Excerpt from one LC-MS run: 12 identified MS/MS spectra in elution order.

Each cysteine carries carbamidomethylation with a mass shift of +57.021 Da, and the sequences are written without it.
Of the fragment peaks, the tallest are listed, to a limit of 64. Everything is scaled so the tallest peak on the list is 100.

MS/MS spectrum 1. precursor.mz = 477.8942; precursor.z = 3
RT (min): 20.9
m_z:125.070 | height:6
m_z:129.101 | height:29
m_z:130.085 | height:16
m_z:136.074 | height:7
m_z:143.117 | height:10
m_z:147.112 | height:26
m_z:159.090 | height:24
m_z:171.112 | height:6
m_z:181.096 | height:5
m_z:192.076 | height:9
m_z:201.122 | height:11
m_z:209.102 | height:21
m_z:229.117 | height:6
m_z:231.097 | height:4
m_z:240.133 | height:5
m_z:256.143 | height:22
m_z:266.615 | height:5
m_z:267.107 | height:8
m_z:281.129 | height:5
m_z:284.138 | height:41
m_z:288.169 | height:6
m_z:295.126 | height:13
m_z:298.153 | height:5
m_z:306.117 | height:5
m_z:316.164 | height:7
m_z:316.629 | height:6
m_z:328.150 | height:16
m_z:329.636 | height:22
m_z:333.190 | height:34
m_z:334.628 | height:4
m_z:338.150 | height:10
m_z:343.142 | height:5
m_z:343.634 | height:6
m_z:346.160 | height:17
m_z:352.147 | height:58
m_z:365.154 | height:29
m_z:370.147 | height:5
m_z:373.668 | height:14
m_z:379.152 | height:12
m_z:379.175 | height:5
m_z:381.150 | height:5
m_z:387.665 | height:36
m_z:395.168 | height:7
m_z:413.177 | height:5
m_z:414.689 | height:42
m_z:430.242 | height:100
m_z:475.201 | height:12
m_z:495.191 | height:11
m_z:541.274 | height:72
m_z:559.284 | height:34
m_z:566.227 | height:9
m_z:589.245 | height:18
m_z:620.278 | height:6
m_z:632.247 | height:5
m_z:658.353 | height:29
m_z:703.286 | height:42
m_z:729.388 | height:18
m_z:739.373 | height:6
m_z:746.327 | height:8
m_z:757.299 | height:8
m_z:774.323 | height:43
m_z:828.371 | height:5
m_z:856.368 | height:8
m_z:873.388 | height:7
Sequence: AHHEGGNAVEPWK
Confidence: 0.99
Monoisotopic mass: 1430.6691 Da
Order taken from the database: A1-H2
Matched peaks: {"y1-H2O": 129.101, "y1-NH3": 130.085, "int AV-CO": 143.117, "y1": 147.112, "immonium W": 159.090, "int AV": 171.112, "int VE-CO": 201.122, "b2": 209.102, "int VE": 229.117, "int PW-CO": 256.143, "b5 2+": 266.615, "int HE": 267.107, "int PW": 284.138, "b6 2+": 295.126, "y2-NH3": 316.164, "b3-H2O": 328.150, "y2": 333.190, "b7-H2O 2+": 343.142, "b7-NH3 2+": 343.634, "b3": 346.160, "b7 2+": 352.147, "b8-NH3 2+": 379.152, "int HEGG": 381.150, "b8 2+": 387.665, "int EPW-H2O": 395.168, "int EPW": 413.177, "y3": 430.242, "b4": 475.201, "y4-H2O": 541.274, "y4": 559.284, "b6": 589.245, "y5": 658.353, "b7": 703.286, "y6": 729.388, "a8": 746.327, "b8-NH3": 757.299, "b8": 774.323, "b9-NH3": 856.368, "b9": 873.388}

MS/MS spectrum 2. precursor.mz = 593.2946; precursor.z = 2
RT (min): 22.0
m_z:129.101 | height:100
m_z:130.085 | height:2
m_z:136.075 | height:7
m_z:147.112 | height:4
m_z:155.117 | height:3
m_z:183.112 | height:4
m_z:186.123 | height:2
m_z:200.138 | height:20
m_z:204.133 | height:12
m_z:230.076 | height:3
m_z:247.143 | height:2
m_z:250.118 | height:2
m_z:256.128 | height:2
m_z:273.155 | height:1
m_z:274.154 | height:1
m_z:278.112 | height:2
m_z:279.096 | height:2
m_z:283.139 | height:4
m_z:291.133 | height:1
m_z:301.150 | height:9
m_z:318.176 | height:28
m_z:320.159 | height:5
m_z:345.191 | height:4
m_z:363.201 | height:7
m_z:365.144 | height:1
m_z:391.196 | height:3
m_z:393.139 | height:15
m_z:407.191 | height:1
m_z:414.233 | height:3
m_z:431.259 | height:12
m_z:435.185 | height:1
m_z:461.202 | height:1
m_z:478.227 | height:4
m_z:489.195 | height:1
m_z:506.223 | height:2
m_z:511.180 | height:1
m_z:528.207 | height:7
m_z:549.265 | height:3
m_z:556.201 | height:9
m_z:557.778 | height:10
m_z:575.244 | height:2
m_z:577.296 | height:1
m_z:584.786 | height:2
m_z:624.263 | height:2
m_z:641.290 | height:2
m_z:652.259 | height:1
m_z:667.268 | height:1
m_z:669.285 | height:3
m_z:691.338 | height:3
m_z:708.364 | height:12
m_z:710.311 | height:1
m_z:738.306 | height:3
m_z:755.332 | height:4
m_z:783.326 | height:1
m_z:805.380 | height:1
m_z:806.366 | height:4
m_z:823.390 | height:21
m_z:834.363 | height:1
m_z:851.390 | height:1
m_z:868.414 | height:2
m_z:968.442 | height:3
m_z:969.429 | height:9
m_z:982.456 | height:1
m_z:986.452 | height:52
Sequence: AKYDNYINGK
Confidence: 0.99
Monoisotopic mass: 1184.5826 Da
Order taken from the database: N5-Y6
Matched peaks: {"y1-H2O": 129.101, "y1-NH3": 130.085, "immonium Y": 136.075, "y1": 147.112, "b2-NH3": 183.112, "y2-H2O": 186.123, "b2": 200.138, "y2": 204.133, "int DN": 230.076, "int NY-CO": 250.118, "int NY": 278.112, "int YD": 279.096, "y3-NH3": 301.150, "y3": 318.176, "b3-H2O": 345.191, "b3": 363.201, "int NYI": 391.196, "int YDN": 393.139, "int KYD": 407.191, "y4-NH3": 414.233, "y4": 431.259, "b4-NH3": 461.202, "b4": 478.227, "int DNYI": 506.223, "y9-NH3 2+": 549.265, "int YDNY": 556.201, "y9 2+": 557.778, "b5-NH3": 575.244, "y5-NH3": 577.296, "prec-NH3 2+": 584.786, "y6-NH3": 691.338, "y6": 708.364, "b6-NH3": 738.306, "b6": 755.332, "y7-H2O": 805.380, "y7-NH3": 806.366, "y7": 823.390, "b7-NH3": 851.390, "b7": 868.414, "y8-H2O": 968.442, "y8-NH3": 969.429, "b8": 982.456, "y8": 986.452}

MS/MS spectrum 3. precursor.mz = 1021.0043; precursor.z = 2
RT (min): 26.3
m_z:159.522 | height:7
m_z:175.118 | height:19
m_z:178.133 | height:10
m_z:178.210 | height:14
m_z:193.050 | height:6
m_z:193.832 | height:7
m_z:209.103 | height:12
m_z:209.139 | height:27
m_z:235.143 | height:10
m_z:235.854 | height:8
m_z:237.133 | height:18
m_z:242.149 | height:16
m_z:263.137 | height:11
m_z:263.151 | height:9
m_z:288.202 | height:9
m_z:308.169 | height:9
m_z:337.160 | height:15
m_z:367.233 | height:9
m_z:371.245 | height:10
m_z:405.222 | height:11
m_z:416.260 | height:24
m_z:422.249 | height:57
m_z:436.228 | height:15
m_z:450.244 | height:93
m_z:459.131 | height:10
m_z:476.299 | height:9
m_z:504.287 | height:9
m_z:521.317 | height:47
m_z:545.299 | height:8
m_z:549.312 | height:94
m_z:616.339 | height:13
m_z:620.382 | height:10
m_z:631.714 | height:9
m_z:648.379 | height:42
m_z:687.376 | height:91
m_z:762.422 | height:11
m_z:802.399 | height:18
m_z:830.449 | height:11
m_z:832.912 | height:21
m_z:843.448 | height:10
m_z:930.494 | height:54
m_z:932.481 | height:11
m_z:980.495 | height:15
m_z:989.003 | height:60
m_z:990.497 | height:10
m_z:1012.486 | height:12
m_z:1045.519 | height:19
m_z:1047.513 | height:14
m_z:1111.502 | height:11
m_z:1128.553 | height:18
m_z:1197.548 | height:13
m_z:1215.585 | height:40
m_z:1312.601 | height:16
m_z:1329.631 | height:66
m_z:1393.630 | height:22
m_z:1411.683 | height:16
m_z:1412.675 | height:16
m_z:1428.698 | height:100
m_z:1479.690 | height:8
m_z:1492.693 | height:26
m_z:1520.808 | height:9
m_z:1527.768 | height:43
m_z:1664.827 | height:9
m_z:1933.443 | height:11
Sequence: LGAAHVVNSM[Oxidation]DKDAAEQIR
Confidence: 0.99
Monoisotopic mass: 2040.0058 Da
Order taken from the database: L1-A3, A4-H5, S9-M10
Matched peaks: {"y1": 175.118, "int AH": 209.103, "int HV-CO": 209.139, "int HV": 237.133, "b3": 242.149, "y2": 288.202, "int AHV": 308.169, "int GAAH": 337.160, "y3": 416.260, "a5": 422.249, "b5": 450.244, "a6": 521.317, "y4": 545.299, "b6": 549.312, "y5": 616.339, "a7": 620.382, "b7": 648.379, "y6": 687.376, "b8": 762.422, "y7": 802.399, "y8": 930.494, "prec-CH4SO 2+": 989.003, "prec-NH3 2+": 1012.486, "y9": 1045.519, "b11-CH4SO": 1047.513, "y10-CH4SO": 1128.553, "y11-CH4SO": 1215.585, "y12-CH4SO": 1329.631, "y12": 1393.630, "y13-CH4SO": 1428.698, "b15-NH3": 1479.690, "y13": 1492.693, "y14-CH4SO": 1527.768, "y15-CH4SO": 1664.827}

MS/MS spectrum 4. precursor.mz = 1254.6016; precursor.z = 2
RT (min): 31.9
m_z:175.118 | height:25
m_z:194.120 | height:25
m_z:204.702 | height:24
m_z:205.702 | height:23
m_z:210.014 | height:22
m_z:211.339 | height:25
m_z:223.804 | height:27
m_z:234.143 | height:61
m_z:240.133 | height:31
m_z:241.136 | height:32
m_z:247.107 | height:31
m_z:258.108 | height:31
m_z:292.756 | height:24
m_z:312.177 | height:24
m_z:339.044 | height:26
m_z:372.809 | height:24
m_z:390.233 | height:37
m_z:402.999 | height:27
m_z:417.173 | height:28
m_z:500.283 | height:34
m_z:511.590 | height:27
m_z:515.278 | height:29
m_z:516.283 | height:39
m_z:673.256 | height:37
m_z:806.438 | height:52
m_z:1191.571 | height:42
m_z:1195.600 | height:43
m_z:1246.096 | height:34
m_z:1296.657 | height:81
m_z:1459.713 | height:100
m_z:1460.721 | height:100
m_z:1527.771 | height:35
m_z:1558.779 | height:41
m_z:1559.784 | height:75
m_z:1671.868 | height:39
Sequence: QEYTWEIVYTTCKPIFHHR
Confidence: 0.99
Monoisotopic mass: 2507.2056 Da
Order taken from the database: Q1-E2, Y3-E6, T11-K13, P14-H17
Matched peaks: {"y1": 175.118, "b2": 258.108, "y2": 312.177, "int TWE": 417.173, "y6": 806.438, "y9": 1195.600, "prec-NH3 2+": 1246.096, "y10": 1296.657, "y11": 1459.713, "y11 isotope": 1460.721, "y12": 1558.779, "y12 isotope": 1559.784, "y13": 1671.868}

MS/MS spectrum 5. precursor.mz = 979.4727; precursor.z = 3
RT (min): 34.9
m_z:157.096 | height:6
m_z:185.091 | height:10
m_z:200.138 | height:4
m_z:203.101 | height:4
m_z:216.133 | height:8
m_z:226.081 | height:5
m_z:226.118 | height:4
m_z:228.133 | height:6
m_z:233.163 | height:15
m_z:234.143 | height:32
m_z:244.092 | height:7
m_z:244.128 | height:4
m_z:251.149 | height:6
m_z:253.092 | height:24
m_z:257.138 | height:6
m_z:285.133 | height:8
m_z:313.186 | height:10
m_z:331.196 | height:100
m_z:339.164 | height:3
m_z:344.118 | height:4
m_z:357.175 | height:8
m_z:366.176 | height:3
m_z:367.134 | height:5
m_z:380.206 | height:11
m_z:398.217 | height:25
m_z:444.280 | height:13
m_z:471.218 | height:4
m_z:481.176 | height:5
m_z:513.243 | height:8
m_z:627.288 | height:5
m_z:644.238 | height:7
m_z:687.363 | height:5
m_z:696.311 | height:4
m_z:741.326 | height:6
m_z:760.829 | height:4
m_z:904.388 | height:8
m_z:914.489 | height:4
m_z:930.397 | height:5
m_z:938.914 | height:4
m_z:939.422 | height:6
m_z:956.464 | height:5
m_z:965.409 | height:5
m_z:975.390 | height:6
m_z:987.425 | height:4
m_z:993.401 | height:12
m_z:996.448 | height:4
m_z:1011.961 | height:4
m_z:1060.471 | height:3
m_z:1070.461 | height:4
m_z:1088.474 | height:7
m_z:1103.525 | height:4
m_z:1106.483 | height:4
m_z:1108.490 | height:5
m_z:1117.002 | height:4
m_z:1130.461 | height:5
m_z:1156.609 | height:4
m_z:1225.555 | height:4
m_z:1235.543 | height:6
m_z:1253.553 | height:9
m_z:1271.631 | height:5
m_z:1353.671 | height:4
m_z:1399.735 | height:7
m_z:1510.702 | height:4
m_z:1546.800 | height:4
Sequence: FLHDNNYTTFHFKDLENLNELPSK
Confidence: 0.99
Monoisotopic mass: 2935.4141 Da
Order taken from the database: F1-H3, L15-E16, N17-L18, N19-E20, S23-K24
Matched peaks: {"y3-H2O 2+": 157.096, "int PS": 185.091, "int NL-CO": 200.138, "int TT": 203.101, "y2-H2O": 216.133, "int EN-H2O": 226.081, "int NL": 228.133, "a2": 233.163, "y2": 234.143, "int EN": 244.092, "int KD": 244.128, "int LH": 251.149, "int HD": 253.092, "int FH-CO": 257.138, "int FH": 285.133, "y3-H2O": 313.186, "y3": 331.196, "int LEN-H2O": 339.164, "int DNN": 344.118, "int LEN": 357.175, "int LHD": 366.176, "int HDN": 367.134, "b3-H2O": 380.206, "b3": 398.217, "y4": 444.280, "int ENLN": 471.218, "int HDNN": 481.176, "b4": 513.243, "b5": 627.288, "y6": 687.363, "b6": 741.326, "b12-NH3 2+": 760.829, "b7": 904.388, "y8": 914.489, "b8-H2O": 987.425, "b16 2+": 1011.961, "b17-NH3 2+": 1060.471, "b9-H2O": 1088.474, "b9": 1106.483, "y10": 1156.609, "a10": 1225.555, "b10-H2O": 1235.543, "b10": 1253.553, "y11": 1271.631, "y12": 1399.735, "y13": 1546.800}

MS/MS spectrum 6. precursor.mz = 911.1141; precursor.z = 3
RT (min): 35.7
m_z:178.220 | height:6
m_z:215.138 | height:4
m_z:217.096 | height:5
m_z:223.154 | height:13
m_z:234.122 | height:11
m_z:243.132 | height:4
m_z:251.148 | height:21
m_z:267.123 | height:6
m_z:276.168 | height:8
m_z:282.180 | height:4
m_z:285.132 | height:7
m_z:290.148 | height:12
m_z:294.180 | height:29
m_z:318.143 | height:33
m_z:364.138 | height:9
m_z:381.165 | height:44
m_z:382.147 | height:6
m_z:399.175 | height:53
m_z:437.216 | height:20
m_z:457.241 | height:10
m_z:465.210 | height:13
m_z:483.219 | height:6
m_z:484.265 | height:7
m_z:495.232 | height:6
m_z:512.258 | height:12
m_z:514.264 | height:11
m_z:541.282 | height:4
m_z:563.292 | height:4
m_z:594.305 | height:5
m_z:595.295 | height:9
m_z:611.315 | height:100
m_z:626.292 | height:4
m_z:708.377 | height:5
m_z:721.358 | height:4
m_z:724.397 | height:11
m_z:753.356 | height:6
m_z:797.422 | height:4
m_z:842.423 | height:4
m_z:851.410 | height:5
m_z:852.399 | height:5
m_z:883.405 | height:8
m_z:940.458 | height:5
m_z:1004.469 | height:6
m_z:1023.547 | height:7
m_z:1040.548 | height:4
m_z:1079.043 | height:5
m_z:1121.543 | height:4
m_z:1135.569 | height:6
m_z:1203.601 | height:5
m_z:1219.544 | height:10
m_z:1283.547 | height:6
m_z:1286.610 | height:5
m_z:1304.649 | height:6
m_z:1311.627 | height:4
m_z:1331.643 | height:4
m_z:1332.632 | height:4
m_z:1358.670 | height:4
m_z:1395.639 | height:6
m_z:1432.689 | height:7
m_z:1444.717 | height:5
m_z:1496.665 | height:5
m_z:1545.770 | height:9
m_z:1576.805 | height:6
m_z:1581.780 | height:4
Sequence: NFHLTLAGHTHGM[Oxidation]QFGIEIPGYFK
Confidence: 0.90
Monoisotopic mass: 2730.3377 Da
Order taken from the database: N1-H3, T5-A7, G8-F15, I17-E18, F23-K24
Matched peaks: {"int LT": 215.138, "int HL-CO": 223.154, "a2": 234.122, "int IE": 243.132, "int HL": 251.148, "y2-H2O": 276.168, "int FH": 285.132, "y2": 294.180, "int PGY": 318.143, "b3-H2O": 381.165, "b3-NH3": 382.147, "b3": 399.175, "y3": 457.241, "int PGYF": 465.210, "a4": 484.265, "b4-NH3": 495.232, "b4": 512.258, "y4": 514.264, "b5-H2O": 595.295, "y5": 611.315, "b6-H2O": 708.377, "y6": 724.397, "b7": 797.422, "b16 2+": 883.405, "b18 2+": 1004.469, "y9": 1023.547}

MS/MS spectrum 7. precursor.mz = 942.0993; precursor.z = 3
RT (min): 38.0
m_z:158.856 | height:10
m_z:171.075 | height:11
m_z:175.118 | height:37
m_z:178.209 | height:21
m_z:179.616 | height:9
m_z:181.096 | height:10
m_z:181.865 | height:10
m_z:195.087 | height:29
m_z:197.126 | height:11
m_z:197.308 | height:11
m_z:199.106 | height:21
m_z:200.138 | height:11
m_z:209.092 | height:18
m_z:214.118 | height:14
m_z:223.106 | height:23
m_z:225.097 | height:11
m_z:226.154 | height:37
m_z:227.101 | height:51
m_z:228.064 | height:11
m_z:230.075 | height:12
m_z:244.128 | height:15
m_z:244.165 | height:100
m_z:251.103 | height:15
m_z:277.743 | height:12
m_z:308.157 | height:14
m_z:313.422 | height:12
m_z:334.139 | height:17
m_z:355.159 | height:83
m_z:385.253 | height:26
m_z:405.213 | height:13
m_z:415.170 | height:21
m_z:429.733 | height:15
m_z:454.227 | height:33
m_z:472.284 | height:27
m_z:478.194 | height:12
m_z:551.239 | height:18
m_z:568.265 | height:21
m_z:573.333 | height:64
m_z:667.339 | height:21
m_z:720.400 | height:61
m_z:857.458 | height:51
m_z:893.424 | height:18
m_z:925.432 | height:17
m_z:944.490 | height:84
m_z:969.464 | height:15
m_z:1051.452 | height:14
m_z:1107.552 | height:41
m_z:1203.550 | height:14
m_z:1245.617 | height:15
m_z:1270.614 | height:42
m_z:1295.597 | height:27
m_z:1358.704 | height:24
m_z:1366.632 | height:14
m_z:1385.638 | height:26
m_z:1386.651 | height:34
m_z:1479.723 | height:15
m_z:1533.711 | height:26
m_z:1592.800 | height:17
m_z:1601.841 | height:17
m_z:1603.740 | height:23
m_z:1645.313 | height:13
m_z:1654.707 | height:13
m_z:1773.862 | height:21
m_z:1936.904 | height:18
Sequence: YSTDNIGHYGLAFDYYSHFTSPIR
Confidence: 0.99
Monoisotopic mass: 2823.2929 Da
Order taken from the database: Y1-S2, T3-H8, G10-L11, A12-F13, P22-I23
Matched peaks: {"y1": 175.118, "a2": 223.106, "b2": 251.103, "b3-H2O": 334.139, "y3": 385.253, "int YGLA": 405.213, "int GHYG": 415.170, "y4": 472.284, "y5": 573.333, "y6": 720.400, "y7": 857.458, "y8": 944.490, "b9": 1051.452, "y9": 1107.552, "y10": 1270.614, "y11": 1385.638, "y11 isotope": 1386.651, "y13": 1603.740, "y15": 1773.862, "y16": 1936.904}

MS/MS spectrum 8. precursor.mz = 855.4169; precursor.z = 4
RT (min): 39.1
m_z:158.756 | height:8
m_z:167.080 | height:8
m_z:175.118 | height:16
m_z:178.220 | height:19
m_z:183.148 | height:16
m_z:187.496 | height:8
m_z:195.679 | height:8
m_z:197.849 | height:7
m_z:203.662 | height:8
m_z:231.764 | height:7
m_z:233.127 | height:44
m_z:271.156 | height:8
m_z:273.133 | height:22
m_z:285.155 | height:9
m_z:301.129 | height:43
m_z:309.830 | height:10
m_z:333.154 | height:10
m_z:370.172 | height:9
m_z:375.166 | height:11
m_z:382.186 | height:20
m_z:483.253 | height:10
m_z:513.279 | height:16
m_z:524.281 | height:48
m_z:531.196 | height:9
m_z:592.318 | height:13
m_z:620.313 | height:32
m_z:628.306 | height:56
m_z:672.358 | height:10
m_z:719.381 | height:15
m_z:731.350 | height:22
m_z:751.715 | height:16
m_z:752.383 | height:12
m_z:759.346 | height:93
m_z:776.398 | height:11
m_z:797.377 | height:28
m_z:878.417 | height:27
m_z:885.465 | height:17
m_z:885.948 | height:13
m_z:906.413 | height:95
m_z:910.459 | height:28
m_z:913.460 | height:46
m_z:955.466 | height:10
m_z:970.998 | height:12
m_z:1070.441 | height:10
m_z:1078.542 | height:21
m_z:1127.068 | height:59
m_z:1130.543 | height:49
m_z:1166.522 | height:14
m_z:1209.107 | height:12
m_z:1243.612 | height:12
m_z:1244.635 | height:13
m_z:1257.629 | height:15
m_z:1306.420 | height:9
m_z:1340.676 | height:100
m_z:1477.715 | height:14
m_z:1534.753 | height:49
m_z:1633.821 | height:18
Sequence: HYVLDMFPYPSGAGLHVGHPLGYIASDVYSR
Confidence: 0.99
Monoisotopic mass: 3417.6605 Da
Order taken from the database: H1-Y2, V3-L4, P8-Y9, S11-A13, G14-L15, G18-H19, P20-L21, G22-Y23, A25-D27, V28-S30
Matched peaks: {"y1": 175.118, "a2": 273.133, "b2": 301.129, "int PSGAG": 370.172, "b3-H2O": 382.186, "int PSGAGL": 483.253, "b4": 513.279, "y4": 524.281, "b5": 628.306, "a6": 731.350, "y22 3+": 751.715, "b6": 759.346, "y7": 797.377, "a7": 878.417, "y16 2+": 885.948, "b7": 906.413, "y8": 910.459, "y18 2+": 970.998, "y21 2+": 1078.542, "y22 2+": 1127.068, "y10": 1130.543, "b9": 1166.522, "y12": 1340.676, "y14": 1534.753, "y15": 1633.821}

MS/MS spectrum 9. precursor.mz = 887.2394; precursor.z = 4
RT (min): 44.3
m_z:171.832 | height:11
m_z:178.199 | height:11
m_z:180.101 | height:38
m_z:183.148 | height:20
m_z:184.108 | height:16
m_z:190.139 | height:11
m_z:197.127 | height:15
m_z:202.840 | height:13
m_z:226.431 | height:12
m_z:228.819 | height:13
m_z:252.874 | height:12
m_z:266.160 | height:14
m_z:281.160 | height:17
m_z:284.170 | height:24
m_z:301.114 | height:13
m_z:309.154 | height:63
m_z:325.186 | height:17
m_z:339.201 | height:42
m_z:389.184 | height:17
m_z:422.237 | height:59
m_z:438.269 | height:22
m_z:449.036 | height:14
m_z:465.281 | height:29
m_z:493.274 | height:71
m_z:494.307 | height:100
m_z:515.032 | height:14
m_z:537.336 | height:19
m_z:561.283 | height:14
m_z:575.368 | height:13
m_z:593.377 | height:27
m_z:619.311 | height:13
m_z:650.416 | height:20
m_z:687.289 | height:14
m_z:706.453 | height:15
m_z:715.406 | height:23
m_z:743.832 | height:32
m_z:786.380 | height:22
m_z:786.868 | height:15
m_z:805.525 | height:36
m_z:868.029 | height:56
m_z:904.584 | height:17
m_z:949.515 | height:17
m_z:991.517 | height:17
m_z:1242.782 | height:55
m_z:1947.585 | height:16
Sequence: LM[Oxidation]GALIMTHSDDQGLVLPPNLAPIQVVIVPIHK
Confidence: 0.85
Could also be: LMGALIM[Oxidation]THSDDQGLVLPPNLAPIQVVIVPIHK (0.05)
Monoisotopic mass: 3544.9514 Da
Order taken from the database: L1-A4, L5-G14, L15-L17, P18-A22, P23-Q25, P30-I31, H32-K33
Matched peaks (first sequence): {"b2-CH4SO": 197.127, "y2-H2O": 266.160, "y2": 284.170, "int DQG": 301.114, "int PPN": 309.154, "b4-CH4SO": 325.186, "int PIQ": 339.201, "b4": 389.184, "int LPPN": 422.237, "b5-CH4SO": 438.269, "int PPNLA": 493.274, "y4": 494.307, "int PIQVV": 537.336, "y5": 593.377, "int PIQVVI": 650.416, "y6": 706.453, "b14 2+": 743.832, "y7": 805.525, "y16 2+": 868.029, "y8": 904.584, "y11": 1242.782}

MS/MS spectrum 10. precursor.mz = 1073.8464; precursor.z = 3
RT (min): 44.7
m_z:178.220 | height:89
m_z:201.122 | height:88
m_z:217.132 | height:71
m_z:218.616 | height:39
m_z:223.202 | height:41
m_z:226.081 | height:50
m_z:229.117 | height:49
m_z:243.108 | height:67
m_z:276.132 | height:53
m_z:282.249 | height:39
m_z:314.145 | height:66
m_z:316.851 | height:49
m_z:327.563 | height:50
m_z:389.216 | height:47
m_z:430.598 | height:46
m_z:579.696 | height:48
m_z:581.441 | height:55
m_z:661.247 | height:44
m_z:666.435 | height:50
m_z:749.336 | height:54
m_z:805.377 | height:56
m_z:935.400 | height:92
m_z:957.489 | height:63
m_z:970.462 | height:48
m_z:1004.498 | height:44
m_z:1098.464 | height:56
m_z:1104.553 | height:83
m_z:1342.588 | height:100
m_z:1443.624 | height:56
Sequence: VESVKDGEIFQLVFNATPFYGESGGQTGDK
Confidence: 0.90
Monoisotopic mass: 3218.5408 Da
Order taken from the database: V1-E2, S3-I9, Q11-A16, P18-F19, G21-E22, S23-K30
Matched peaks: {"a2": 201.122, "b2": 229.117, "int GGQ": 243.108, "int IFQ": 389.216, "y8": 749.336, "y10": 935.400, "b9": 957.489, "y11": 1098.464, "b10": 1104.553, "y13": 1342.588, "y14": 1443.624}

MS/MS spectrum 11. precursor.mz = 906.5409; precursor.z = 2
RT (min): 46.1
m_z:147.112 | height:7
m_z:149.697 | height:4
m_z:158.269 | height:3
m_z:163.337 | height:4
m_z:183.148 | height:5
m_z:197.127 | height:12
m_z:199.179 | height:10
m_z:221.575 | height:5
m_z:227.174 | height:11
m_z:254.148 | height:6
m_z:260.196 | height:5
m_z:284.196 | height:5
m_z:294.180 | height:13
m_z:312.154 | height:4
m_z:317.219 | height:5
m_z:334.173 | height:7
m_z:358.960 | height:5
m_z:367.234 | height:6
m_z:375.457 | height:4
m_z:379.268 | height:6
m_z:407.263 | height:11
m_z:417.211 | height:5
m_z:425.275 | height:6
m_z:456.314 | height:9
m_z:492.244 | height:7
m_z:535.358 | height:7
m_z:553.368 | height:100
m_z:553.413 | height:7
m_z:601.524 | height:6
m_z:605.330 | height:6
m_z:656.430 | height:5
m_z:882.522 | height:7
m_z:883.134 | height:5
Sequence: ILGTYGLVLDTIPPVIK
Confidence: 0.99
Monoisotopic mass: 1811.0808 Da
Order taken from the database: T4-G6, L7-L9, D10-I12, P14-V15
Matched peaks: {"y1": 147.112, "int PV": 197.127, "a2": 199.179, "b2": 227.174, "y2": 260.196, "b3": 284.196, "int PPV": 294.180, "int YGL": 334.173, "b4-H2O": 367.234, "int IPPV": 407.263, "y4": 456.314, "y5": 553.368, "b6": 605.330, "y8": 882.522}

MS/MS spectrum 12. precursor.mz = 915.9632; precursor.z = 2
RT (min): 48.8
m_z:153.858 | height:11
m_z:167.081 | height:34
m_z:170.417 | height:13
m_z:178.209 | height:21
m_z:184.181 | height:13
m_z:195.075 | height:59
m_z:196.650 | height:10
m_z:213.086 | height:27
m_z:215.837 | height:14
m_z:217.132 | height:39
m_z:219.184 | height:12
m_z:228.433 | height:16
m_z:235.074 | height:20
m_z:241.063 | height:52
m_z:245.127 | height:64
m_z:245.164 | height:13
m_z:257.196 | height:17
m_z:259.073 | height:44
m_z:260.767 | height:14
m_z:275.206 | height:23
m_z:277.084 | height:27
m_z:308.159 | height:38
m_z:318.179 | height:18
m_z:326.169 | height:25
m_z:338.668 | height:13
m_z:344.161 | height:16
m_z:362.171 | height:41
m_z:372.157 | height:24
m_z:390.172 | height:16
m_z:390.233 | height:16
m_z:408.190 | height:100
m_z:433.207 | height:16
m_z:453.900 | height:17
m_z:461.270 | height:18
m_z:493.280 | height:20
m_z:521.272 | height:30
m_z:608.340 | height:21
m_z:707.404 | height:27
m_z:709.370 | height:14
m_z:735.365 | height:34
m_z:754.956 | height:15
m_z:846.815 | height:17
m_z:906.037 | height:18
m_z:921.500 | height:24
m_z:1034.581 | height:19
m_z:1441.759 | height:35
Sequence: [Acetyl]-M[Oxidation]SLPFYIVDVFADKK
Confidence: 0.99
Monoisotopic mass: 1829.9274 Da
Order taken from the database: M1-S2, P4-Y6, V8-D9
Matched peaks: {"b2-CH4SO": 213.086, "y2-H2O": 257.196, "b2-H2O": 259.073, "y2": 275.206, "b2": 277.084, "int VFA": 318.179, "b3-CH4SO": 326.169, "a3": 362.171, "b3-H2O": 372.157, "b3": 390.172, "y3": 390.233, "int PFY": 408.190, "int DVFA": 433.207, "y4": 461.270, "int LPFY": 521.272, "y5": 608.340, "y6": 707.404, "int PFYIVD": 735.365, "y8": 921.500, "y9": 1034.581, "y12": 1441.759}

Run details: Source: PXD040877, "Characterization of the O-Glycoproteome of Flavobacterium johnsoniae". organism=Flavobacterium johnsoniae UW101. The study characterises the O-glycoproteome of the gliding Bacteroidota bacterium Flavobacterium johnsoniae, identifying glycosylation sites and the major glycan structure. Cells were fractionated into membrane (cell envelope), soluble and culture fluid fractions. Each fraction was separated by SDS-PAGE into 12 bands and analysed. Recorded for this sample: strain: UW101; material: soluble fraction; extract: SDS-PAGE gel bands, trypsin digest. Protein digestion was performed with trypsin. Recorded on Orbitrap Fusion Lumos.